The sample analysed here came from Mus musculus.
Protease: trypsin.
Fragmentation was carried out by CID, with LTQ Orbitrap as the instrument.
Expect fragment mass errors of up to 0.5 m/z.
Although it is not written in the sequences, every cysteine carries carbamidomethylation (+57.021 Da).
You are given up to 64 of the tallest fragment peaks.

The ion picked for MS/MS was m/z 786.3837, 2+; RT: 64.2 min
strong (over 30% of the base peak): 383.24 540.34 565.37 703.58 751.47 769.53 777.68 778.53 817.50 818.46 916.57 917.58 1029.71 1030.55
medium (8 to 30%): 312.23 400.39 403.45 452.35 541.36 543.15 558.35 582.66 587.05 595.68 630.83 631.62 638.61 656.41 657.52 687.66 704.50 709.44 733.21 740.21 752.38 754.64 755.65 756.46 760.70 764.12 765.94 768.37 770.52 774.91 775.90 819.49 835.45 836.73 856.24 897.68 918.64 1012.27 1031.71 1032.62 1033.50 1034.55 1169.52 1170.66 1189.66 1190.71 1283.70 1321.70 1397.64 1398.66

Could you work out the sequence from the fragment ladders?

Precursor m/z = 786.3837, charge = 2+, neutral mass = 1570.753 Da.

y ladder, read from the C-terminal end, beginning with water plus a proton (19.018):
y? 403.45: +384.43 = an unresolved gap
y? 540.34: +136.89 = H
y? 703.58: +163.24 = Y
y? 817.50: +113.92 = N
y? 916.57: +99.07 = V
y? 1029.71: +113.14 = L/I
y? 1189.66: +159.95 = C(+57.02)
Intact peptide (MH+) less the final y ion: 382.10 = an unresolved gap

Series: b; read from: N-terminus; start: a proton (1.007):
b? 312.23: +311.22 = an unresolved gap
b? 383.24: +71.01 = A
b? 656.41: +273.17 = perhaps C(+57.02) + L/I, or S + W (order unknown)
b? 1032.62: +376.21 = an unresolved gap
b? 1169.52: +136.90 = H
b? 1397.64: +228.12 = perhaps D + L/I, or E + V, or M + P, or N + N (order unknown)
Delta mass, final b ion to full peptide (MH+ minus water): 156.11 = R

What the steps support is <311.22>ACLVNYH<228.12>R; they leave the rest open. L stands for leucine or isoleucine, which have the same mass.

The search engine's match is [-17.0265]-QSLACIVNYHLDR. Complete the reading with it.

[-17.0265]-QSL accounts for the 311.22 gap (calc. 311.148).
LD accounts for the 228.12 gap (calc. 228.111).
Calculated mass 1570.756 Da; observed 1570.753 Da.

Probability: 0.99
Ion assignments: y3 403.45 | y4 540.34 | y5 703.58 | y6 817.50 | y7 916.57 | y8 1029.71 | y9 1189.66 | y9++ 595.68 | y11++ 687.66 | b3 312.23 | b4 383.24 | b6 656.41 | b9 1032.62 | b10 1169.52 | b12 1397.64 | precursor-H2O++ 777.68 | b6 isotope 657.52 | y5 isotope 704.50 | y6 isotope 818.46 | b9 isotope 1033.50 | b12 isotope 1398.66